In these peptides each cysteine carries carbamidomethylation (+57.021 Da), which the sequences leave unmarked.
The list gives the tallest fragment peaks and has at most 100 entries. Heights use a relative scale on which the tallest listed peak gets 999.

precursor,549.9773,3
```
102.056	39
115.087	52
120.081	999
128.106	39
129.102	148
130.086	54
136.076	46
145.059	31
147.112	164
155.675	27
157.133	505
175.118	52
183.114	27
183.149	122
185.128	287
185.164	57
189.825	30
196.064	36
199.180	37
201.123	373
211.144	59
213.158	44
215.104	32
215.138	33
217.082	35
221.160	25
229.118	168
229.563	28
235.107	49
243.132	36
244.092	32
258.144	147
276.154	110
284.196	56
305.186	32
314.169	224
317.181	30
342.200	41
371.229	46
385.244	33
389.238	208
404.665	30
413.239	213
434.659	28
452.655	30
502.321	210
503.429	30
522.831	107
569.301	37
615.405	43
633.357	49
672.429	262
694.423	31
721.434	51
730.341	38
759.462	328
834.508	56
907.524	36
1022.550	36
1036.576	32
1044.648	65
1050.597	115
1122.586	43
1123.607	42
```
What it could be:
1) ALEVITDFSGIILEK (very strong, 99%)
Monoisotopic mass: 1646.9131 Da; Bonds covered: 11 of 14; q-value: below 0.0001; Source protein: General transcription factor IIIC, polypeptide 3 (Gtf3c3, Q3TMP1); Species: Mus musculus; Neutral mass: 1646.910 Da
Fragment ions: immonium E = 102.056, immonium F = 120.081, y1-H2O = 129.102, y1-NH3 = 130.086, int SG = 145.059, y1 = 147.112, a2 = 157.133, b2 = 185.128, int VI-CO = 185.164, int EV-CO = 201.123, int VI = 213.158, int IT = 215.138, int TD = 217.082, int EV = 229.118, int FS = 235.107, int LE = 243.132, y2-H2O = 258.144, y2 = 276.154, int GII = 284.196, b3 = 314.169, int LEV = 342.200, y3-H2O = 371.229, a4 = 385.244, y3 = 389.238, b4 = 413.239, y4 = 502.321, y5 = 615.405, y6 = 672.429, y7 = 759.462, y10 = 1122.586

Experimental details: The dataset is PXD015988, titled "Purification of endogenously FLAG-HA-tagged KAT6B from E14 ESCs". The sample under study is from Mus musculus. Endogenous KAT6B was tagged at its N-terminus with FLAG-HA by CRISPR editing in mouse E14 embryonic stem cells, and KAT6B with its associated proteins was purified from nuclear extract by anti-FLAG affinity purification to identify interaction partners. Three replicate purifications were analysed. Conditions of this sample: strain: E14 embryonic stem cells; material: nuclear extract; genotype: endogenous N-terminal FLAG-HA-tagged Kat6b; treatment: FLAG affinity purification, bait KAT6B; extract: anti-FLAG pull-down eluate, in-gel trypsin digest. Digestion was done with trypsin. Fragment spectra were generated by HCD and measured on Orbitrap Fusion Lumos.